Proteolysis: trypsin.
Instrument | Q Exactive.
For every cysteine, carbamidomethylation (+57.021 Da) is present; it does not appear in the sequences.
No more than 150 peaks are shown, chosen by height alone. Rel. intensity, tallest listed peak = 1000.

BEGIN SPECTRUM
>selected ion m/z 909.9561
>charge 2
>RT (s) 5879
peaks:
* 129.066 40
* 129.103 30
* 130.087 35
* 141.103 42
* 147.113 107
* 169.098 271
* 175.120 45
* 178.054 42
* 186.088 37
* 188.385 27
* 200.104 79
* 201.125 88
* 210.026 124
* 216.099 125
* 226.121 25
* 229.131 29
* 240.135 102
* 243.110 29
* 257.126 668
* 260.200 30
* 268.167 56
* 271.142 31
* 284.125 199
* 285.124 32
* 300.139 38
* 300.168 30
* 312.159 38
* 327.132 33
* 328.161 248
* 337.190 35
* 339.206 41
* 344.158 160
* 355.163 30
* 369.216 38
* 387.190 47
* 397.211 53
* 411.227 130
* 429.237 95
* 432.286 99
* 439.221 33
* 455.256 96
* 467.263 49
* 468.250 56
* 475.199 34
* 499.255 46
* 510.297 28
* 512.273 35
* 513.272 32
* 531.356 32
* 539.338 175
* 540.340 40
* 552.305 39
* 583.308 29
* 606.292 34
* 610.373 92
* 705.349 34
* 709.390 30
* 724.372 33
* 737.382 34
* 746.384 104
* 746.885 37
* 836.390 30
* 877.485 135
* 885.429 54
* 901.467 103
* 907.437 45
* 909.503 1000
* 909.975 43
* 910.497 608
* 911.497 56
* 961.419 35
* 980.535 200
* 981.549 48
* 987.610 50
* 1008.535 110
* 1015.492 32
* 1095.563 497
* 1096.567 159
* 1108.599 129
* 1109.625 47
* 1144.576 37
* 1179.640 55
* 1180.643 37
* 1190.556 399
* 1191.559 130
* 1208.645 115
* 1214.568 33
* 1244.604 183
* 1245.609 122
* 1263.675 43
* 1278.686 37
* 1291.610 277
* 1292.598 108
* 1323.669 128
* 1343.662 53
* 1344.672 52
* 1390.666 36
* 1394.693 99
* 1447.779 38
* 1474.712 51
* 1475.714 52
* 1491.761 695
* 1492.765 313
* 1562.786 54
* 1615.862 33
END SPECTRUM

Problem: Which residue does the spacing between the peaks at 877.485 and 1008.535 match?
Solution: The gap comes to 131.050. The residue that fits is methionine (M), residue mass 131.040.

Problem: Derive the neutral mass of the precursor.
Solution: 1817.898 Da, i.e. (m/z − 1.00728) × 2.

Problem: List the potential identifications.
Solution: AGQAPADISMMSQVATLK, 0.99

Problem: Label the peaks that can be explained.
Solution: y1 = 147.113, y2 = 260.200, y4 = 432.286, y5 = 531.356, y8 = 877.485, y9 = 1008.535, y10 = 1095.563, y11 = 1208.645, y12 = 1323.669, y13 = 1394.693, y14 = 1491.761, y14++ = 746.384, y15 = 1562.786, b2 = 129.066, b3 = 257.126, b4 = 328.161, b8 = 724.372, y1-H2O = 129.103, y1-NH3 = 130.087, y14-NH3 = 1474.712, y14-H2O++ = 737.382, a3 = 229.131, a4 = 300.168, parent-NH3++ = 901.467, int. APA = 240.135, int. PAD = 284.125, int. APAD = 355.163, int. ADIS = 387.190, int. PADI = 397.211, y14++ iso1 = 746.885, y10 iso1 = 1096.567, y14-NH3 iso1 = 1475.714, y14 iso1 = 1492.765
Further peaks fit a co-eluting peptide: TNQMVTQYNWLYEK (2+, m/z 909.43): b2 = 216.099, b3 = 344.158, y3 = 439.221, b4 = 475.199, y4 = 552.305, y7 = 1015.492, y9 = 1244.604, y10 = 1343.662